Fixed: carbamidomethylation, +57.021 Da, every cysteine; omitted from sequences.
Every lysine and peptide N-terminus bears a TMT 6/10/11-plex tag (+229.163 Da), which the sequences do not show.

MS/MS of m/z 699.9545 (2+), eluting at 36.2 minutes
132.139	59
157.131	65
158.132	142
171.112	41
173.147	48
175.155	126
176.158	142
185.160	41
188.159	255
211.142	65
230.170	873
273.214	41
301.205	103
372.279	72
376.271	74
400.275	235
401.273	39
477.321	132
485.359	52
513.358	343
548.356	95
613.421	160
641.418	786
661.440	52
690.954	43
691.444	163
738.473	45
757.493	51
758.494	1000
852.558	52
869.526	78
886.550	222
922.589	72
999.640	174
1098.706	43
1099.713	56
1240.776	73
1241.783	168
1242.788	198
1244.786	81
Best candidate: AVLQPLATK, confident
Modifications: only the fixed ones
Elemental formula: C59[13C]8H117N13[15N]2O16
Monoisotopic mass: 1397.9012 Da
Error: -4.8 ppm
Matched intensity: 76%
Bond coverage: 8 of 8
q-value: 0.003
Precursor neutral mass: 1397.894 Da
Order not shown by the fragments: none
Peak annotations: y5 at 758.494, cleaved tag at 230.170, b4 at 641.418, b3 at 513.358, b2 at 400.275, y6 at 886.550, y7 at 999.640, prec-NH3^2 at 691.444, a4 at 613.421, y2 at 477.321, b1 at 301.205, y3 at 548.356, y6-NH3 at 869.526, y1 at 376.271, b7 at 922.589, a2 at 372.279, internal-PL at 211.142, y8+i at 1099.713, y4 at 661.440, a3 at 485.359, b5 at 738.473, prec-H2O^2 at 690.954, y8 at 1098.706, a1 at 273.214

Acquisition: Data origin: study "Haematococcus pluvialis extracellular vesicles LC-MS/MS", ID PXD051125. Sample details: organism: Haematococcus pluvialis; material: extracellular vesicles from culture medium; treatment: high light (350 µmol/m2/s) and sodium acetate (45 mM) stress; extract: exosome protein extraction kit, tryptic peptides; method: TMT labelling, HPLC fractionation, LC-MS/MS. Protease for the digest: trypsin.